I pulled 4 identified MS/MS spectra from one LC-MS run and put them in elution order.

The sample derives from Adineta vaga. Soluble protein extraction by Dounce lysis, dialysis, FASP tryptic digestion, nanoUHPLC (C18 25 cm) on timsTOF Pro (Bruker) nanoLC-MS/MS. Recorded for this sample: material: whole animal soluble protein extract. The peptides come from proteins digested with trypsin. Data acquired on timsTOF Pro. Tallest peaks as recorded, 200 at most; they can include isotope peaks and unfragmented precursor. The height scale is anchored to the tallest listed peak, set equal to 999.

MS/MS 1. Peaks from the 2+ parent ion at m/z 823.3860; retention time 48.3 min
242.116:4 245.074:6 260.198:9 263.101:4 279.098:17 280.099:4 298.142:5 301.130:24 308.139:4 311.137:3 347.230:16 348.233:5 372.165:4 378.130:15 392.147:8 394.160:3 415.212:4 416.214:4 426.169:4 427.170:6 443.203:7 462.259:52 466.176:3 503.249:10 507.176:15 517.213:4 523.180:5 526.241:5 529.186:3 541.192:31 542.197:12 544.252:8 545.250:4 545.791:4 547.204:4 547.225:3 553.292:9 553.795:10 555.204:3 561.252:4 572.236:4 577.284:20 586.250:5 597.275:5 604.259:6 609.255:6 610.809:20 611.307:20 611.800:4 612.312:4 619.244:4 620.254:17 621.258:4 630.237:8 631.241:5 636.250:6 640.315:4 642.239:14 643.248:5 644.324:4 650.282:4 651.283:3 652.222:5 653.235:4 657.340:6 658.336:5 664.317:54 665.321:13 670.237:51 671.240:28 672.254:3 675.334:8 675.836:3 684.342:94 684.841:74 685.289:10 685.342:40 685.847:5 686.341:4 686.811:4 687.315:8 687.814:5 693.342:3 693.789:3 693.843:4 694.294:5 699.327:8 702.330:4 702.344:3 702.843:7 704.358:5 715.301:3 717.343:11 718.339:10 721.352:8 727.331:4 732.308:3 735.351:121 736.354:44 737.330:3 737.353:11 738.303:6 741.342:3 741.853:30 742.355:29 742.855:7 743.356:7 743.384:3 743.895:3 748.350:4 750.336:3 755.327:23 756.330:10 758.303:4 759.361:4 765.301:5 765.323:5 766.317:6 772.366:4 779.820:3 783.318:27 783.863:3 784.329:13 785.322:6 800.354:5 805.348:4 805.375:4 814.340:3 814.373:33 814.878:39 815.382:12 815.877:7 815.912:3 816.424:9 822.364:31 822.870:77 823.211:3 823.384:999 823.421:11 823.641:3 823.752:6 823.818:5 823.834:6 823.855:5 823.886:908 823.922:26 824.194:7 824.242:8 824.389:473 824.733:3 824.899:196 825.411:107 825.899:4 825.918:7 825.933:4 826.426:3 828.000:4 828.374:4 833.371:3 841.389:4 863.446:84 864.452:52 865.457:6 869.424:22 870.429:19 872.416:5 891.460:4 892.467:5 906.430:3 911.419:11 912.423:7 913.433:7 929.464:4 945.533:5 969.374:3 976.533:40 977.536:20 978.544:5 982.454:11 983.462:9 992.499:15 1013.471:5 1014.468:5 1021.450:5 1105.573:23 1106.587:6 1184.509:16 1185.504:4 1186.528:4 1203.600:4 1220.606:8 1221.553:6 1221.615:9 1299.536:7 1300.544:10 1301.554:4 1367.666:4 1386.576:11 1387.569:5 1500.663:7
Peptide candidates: {"YDFDELKASDDSIK": "99%"}
Bonds covered: 13 of 13 | Precursor neutral mass: 1644.757 Da | Stretches of unproven order: none
Annotation: 260.198 -> y2, 279.098 -> b2, 280.099 -> b2 isotope, 347.230 -> y3, 348.233 -> y3 isotope, 378.130 -> internal DFD, 392.147 -> internal FDE, 426.169 -> b3, 462.259 -> y4, 507.176 -> internal DFDE, 523.180 -> b4-H2O, 526.241 -> b9-H2O(2+), 541.192 -> b4, 542.197 -> b4 isotope, 553.292 -> y10(2+), 553.795 -> y10(2+) isotope, 577.284 -> y5, 610.809 -> y11(2+), 611.307 -> y11(2+) isotope, 642.239 -> a5, 643.248 -> a5 isotope, 650.282 -> b11(2+), 652.222 -> b5-H2O, 664.317 -> y6, 665.321 -> y6 isotope, 670.237 -> b5, 671.240 -> b5 isotope, 675.334 -> y12-H2O(2+), 675.836 -> y12-H2O(2+) isotope, 684.342 -> y12(2+), 684.841 -> y12(2+) isotope, 685.342 -> y12(2+) 2nd isotope, 685.847 -> y12(2+) 3rd isotope, 693.789 -> b12(2+), 694.294 -> b12(2+) isotope, 717.343 -> y7-H2O, 735.351 -> y7, 736.354 -> y7 isotope, 737.353 -> y7 2nd isotope, 741.853 -> y13(2+), 742.355 -> y13(2+) isotope, 742.855 -> y13(2+) 2nd isotope, 743.356 -> y13(2+) 3rd isotope, 750.336 -> b13(2+), 755.327 -> a6, 756.330 -> a6 isotope, 765.301 -> b6-H2O, 783.318 -> b6, 814.373 -> precursor-H2O(2+), 814.878 -> precursor-NH3(2+), 815.382 -> precursor-NH3(2+) isotope, 815.877 -> precursor-NH3(2+) 2nd isotope, 823.384 -> precursor(2+), 863.446 -> y8, 864.452 -> y8 isotope, 865.457 -> y8 2nd isotope, 911.419 -> b7, 912.423 -> b7 isotope, 913.433 -> b7 2nd isotope, 976.533 -> y9, 977.536 -> y9 isotope, 978.544 -> y9 2nd isotope, 982.454 -> b8, 983.462 -> b8 isotope, 1105.573 -> y10, 1184.509 -> b10, 1185.504 -> b10 isotope, 1220.606 -> y11, 1221.615 -> y11 isotope, 1299.536 -> b11, 1300.544 -> b11 isotope, 1301.554 -> b11 2nd isotope, 1367.666 -> y12, 1386.576 -> b12, 1387.569 -> b12 isotope

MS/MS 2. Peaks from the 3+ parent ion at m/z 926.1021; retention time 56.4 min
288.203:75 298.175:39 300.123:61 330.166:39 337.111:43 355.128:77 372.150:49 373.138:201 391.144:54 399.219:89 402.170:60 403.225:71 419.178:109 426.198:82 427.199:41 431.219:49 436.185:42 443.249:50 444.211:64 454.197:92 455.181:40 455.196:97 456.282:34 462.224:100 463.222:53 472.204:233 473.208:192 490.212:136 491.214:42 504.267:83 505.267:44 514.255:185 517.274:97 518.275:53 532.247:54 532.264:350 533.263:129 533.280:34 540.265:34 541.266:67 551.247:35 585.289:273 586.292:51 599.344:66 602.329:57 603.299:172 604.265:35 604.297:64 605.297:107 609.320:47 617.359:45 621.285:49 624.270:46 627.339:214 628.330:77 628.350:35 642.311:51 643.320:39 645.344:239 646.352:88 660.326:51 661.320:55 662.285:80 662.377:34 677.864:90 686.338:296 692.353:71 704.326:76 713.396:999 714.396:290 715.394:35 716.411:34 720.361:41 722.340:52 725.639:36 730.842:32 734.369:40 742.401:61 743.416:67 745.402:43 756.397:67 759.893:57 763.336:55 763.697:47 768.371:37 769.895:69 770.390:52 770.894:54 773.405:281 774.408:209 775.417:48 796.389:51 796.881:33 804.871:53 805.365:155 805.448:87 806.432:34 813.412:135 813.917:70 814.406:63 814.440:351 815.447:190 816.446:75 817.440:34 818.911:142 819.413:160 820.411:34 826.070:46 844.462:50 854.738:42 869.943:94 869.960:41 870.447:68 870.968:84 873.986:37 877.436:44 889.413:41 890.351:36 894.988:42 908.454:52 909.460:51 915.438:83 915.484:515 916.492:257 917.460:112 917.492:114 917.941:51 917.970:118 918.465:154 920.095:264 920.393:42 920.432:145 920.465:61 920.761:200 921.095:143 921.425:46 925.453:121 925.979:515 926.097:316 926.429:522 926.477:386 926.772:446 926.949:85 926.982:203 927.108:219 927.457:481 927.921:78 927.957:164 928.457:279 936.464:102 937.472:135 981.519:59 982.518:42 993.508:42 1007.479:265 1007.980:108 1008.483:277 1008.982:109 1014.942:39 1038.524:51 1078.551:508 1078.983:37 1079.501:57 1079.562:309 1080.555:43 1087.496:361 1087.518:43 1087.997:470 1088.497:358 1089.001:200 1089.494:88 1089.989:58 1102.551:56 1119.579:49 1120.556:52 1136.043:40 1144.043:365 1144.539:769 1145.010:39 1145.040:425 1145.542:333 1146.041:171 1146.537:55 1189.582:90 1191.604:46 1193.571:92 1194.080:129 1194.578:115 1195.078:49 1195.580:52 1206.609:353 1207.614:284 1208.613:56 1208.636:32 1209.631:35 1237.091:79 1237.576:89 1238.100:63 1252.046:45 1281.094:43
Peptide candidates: {"ESSSVLC[Carbamidomethyl]C[Carbamidomethyl]DISADDRYILTGSGDKK": "90%"}
Bonds covered: 11 of 24 | Precursor neutral mass: 2775.284 Da | Stretches of unproven order: E1-S3, C8-D9, D13-I17, T19-K25
Annotation: 373.138 -> b4-H2O, 391.144 -> b4, 403.225 -> y8(2+), 472.204 -> b5-H2O, 490.212 -> b5, 491.214 -> b5 isotope, 585.289 -> b6-H2O, 586.292 -> b6-H2O isotope, 603.299 -> b6, 604.297 -> b6 isotope, 692.353 -> y7, 734.369 -> y13(2+), 763.336 -> b7, 769.895 -> y14(2+), 770.390 -> y14(2+) isotope, 770.894 -> y14(2+) 2nd isotope, 805.448 -> y8, 813.412 -> y15(2+), 813.917 -> y15(2+) isotope, 869.943 -> y16(2+), 870.447 -> y16(2+) isotope, 918.465 -> y17-H2O(2+), 920.095 -> precursor-H2O(3+), 920.432 -> precursor-H2O(3+) isotope, 920.761 -> precursor-H2O(3+) 2nd isotope, 921.095 -> precursor-H2O(3+) 3rd isotope, 926.097 -> precursor(3+), 926.429 -> precursor(3+) isotope, 1007.479 -> y18(2+), 1007.980 -> y18(2+) isotope, 1078.983 -> y19-NH3(2+), 1087.496 -> y19(2+), 1087.997 -> y19(2+) isotope, 1088.497 -> y19(2+) 2nd isotope, 1089.001 -> y19(2+) 3rd isotope, 1144.043 -> y20(2+), 1144.539 -> y20(2+) isotope, 1145.040 -> y20(2+) 2nd isotope, 1145.542 -> y20(2+) 3rd isotope, 1193.571 -> y21(2+), 1194.080 -> y21(2+) isotope, 1194.578 -> y21(2+) 2nd isotope, 1195.078 -> y21(2+) 3rd isotope, 1237.091 -> y22(2+)

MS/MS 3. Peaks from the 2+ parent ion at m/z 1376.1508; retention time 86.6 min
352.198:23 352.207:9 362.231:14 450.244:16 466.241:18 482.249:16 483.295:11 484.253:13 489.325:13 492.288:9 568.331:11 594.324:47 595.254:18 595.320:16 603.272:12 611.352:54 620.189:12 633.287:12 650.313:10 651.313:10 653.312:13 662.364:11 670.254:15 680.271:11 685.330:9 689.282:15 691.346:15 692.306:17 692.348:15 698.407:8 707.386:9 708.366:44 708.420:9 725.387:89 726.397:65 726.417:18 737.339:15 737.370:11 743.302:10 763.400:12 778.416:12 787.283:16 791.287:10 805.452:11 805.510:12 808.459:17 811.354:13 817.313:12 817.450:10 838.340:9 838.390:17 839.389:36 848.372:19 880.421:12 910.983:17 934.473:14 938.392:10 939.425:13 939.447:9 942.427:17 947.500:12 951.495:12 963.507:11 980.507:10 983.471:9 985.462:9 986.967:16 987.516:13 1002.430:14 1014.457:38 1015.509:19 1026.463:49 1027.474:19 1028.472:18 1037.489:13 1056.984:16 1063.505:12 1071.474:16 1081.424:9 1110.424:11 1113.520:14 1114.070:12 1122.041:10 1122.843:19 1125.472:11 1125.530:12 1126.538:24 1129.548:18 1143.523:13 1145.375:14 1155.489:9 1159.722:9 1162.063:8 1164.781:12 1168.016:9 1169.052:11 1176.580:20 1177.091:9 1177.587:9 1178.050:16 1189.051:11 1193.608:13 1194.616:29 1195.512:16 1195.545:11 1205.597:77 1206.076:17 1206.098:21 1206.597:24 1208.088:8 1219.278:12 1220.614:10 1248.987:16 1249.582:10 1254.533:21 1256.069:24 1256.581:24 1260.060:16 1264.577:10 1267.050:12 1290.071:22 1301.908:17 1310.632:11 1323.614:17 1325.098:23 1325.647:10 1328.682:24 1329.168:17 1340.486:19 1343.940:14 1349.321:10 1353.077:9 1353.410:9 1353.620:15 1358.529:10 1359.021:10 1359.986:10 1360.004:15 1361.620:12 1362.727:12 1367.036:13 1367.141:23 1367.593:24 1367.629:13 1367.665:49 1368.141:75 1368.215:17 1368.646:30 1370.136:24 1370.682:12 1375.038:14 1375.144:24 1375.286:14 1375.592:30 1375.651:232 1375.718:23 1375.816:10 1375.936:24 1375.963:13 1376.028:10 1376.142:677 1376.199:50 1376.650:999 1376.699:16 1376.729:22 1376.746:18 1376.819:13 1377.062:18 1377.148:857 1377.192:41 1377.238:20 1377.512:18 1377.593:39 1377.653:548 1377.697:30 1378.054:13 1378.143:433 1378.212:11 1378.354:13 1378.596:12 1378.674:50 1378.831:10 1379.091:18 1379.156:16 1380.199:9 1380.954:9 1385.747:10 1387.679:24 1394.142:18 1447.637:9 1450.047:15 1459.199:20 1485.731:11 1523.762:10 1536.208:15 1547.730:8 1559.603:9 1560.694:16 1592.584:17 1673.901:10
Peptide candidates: {"QIQQLNPEEIC[Carbamidomethyl]C[Carbamidomethyl]IVSTTSC[Carbamidomethyl]FAPR": "90%"}
Bonds covered: 11 of 22 | Precursor neutral mass: 2750.287 Da | Stretches of unproven order: Q1-L5, P7-E8, E9-I10, C12-I13, C19-R23
Annotation: 352.198 -> b3-H2O, 484.253 -> internal QQLN, 594.324 -> b5-NH3, 611.352 -> b5, 633.287 -> y5-NH3, 650.313 -> y5, 707.386 -> b6-H2O, 708.366 -> b6-NH3, 725.387 -> b6, 726.397 -> b6 isotope, 737.339 -> y6, 838.390 -> y7, 934.473 -> b8-NH3, 939.425 -> y8, 951.495 -> b8, 1026.463 -> y9, 1027.474 -> y9 isotope, 1028.472 -> y9 2nd isotope, 1063.505 -> b9-NH3, 1125.530 -> y10, 1176.580 -> b10-NH3, 1177.587 -> b10-NH3 isotope, 1193.608 -> b10, 1220.614 -> y11-H2O, 1325.647 -> a11, 1353.620 -> b11, 1367.141 -> precursor-H2O(2+), 1376.142 -> precursor(2+), 1376.650 -> precursor(2+) isotope

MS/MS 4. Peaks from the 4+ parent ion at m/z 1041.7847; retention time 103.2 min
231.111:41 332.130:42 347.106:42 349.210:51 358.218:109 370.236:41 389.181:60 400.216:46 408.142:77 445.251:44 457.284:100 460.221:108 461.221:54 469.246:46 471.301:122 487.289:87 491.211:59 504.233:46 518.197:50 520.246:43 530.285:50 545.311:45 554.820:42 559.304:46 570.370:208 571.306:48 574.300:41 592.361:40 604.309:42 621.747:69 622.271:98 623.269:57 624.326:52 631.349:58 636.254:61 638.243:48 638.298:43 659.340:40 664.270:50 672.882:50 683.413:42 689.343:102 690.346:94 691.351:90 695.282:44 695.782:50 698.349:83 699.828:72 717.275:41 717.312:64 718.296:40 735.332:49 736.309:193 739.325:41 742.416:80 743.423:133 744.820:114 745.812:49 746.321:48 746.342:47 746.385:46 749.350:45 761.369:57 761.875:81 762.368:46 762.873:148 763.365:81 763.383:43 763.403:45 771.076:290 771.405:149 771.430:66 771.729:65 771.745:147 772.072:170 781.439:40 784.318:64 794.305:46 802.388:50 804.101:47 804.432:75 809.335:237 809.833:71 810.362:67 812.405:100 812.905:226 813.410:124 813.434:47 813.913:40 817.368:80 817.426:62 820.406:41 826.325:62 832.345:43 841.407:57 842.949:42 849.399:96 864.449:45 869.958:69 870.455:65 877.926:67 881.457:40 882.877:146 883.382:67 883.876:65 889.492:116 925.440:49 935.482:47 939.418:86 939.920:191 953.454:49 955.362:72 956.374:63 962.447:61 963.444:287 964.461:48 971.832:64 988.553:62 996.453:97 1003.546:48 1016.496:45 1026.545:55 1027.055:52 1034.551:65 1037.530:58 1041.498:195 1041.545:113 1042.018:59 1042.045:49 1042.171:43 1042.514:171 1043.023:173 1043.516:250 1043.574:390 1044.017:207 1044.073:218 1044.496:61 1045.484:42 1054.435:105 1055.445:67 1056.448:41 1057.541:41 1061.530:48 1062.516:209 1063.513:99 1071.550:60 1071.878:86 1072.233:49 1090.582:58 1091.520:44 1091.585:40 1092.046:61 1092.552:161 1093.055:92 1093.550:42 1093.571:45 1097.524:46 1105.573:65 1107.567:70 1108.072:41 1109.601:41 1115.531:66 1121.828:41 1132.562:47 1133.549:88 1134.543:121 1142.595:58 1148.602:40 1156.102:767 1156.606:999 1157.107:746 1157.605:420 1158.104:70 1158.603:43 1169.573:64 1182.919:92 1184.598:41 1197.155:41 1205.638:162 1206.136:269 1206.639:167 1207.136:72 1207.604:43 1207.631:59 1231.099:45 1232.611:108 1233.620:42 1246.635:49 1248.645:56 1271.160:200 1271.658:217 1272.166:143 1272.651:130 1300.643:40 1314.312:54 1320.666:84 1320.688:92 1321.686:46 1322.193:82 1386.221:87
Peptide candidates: {"ILMIVGDFVEDYEVMVPYQALLMIGHQVDVVC[Carbamidomethyl]PDKK": "90%"}
Bonds covered: 17 of 35 | Precursor neutral mass: 4163.110 Da | Stretches of unproven order: I1-M3, G6-D7, Y12-E13, Y18-L21, L22-Q27, V28-V30, V31-C32, P33-K36
Annotation: 358.218 -> b3, 389.181 -> internal PYQ, 408.142 -> internal EDY, 457.284 -> internal LMIV, 460.221 -> internal PYQA, 461.221 -> internal PYQA isotope, 471.301 -> b4, 487.289 -> y4, 530.285 -> y9(2+), 570.370 -> b5, 742.416 -> b7, 746.385 -> y6, 771.076 -> y20(3+), 771.405 -> y20(3+) isotope, 771.745 -> y20(3+) 2nd isotope, 804.101 -> y21(3+), 804.432 -> y21(3+) isotope, 869.958 -> y15(2+), 870.455 -> y15(2+) isotope, 889.492 -> b8, 988.553 -> b9, 1016.496 -> y26(3+), 1037.530 -> precursor-NH3(4+), 1092.552 -> y28(3+), 1107.567 -> y19(2+), 1108.072 -> y19(2+) isotope, 1156.102 -> y20(2+), 1156.606 -> y20(2+) isotope, 1157.107 -> y20(2+) 2nd isotope, 1157.605 -> y20(2+) 3rd isotope, 1205.638 -> y21(2+), 1206.136 -> y21(2+) isotope, 1206.639 -> y21(2+) 2nd isotope, 1207.136 -> y21(2+) 3rd isotope, 1232.611 -> b11, 1233.620 -> b11 isotope, 1271.160 -> y22(2+), 1271.658 -> y22(2+) isotope, 1272.166 -> y22(2+) 2nd isotope, 1320.688 -> y23(2+)